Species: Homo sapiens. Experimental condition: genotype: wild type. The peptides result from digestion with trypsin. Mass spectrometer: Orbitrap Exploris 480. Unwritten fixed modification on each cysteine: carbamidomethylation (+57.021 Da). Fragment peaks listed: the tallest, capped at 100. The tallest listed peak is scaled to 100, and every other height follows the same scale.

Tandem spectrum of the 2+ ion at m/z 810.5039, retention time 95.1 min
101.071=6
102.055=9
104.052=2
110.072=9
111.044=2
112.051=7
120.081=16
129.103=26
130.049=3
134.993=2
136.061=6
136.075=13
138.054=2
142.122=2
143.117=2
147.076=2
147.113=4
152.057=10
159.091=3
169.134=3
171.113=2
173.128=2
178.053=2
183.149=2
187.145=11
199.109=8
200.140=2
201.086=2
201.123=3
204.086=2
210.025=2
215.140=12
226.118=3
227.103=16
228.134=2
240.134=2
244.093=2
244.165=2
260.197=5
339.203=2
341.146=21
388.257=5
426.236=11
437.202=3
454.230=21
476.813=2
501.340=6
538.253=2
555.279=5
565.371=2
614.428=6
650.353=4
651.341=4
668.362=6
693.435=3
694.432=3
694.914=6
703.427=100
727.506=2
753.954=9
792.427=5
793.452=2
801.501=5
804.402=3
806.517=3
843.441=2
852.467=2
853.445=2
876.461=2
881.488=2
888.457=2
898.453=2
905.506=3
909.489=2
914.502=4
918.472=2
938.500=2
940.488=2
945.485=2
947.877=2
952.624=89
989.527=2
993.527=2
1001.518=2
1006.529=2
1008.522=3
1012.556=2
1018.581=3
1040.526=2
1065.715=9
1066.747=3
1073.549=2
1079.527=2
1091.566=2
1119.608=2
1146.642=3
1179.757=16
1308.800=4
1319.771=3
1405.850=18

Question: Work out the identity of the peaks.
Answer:
147.113	y1
260.197	y2
388.257	y3
501.340	y4
614.428	y5
727.506	y6
952.624	y8
476.813	y8 2+
1065.715	y9
1179.757	y10
1308.800	y11
1405.850	y12
703.427	y12 2+
753.954	y13 2+
215.140	b2
555.279	b5
668.362	b6
129.103	y1-H2O
694.432	y12-H2O 2+
694.914	y12-NH3 2+
538.253	b5-NH3
650.353	b6-H2O
651.341	b6-NH3
876.461	b8-NH3
989.527	b9-NH3
187.145	a2
171.113	internal TP-CO
199.109	internal TP
200.140	internal NL-CO
226.118	internal PQ
227.103	internal PE
228.134	internal NL
244.093	internal EN
339.203	internal LPQ
341.146	internal PEN
454.230	internal PENL
565.371	internal PQILL
693.435	internal PQILLQ
101.071	immonium Q
102.055	immonium E

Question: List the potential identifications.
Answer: ITPENLPQILLQLK
Probability: 90%
Other contenders: nothing close

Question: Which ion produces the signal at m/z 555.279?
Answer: m/z 555.279 = b5; the first 5 residues (ITPEN), charge 1+.

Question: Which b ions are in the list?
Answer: b2, b5 and b6.

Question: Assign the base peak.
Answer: The peak at m/z 703.427 is y12 2+: the last 12 residues (PENLPQILLQLK), charge 2+.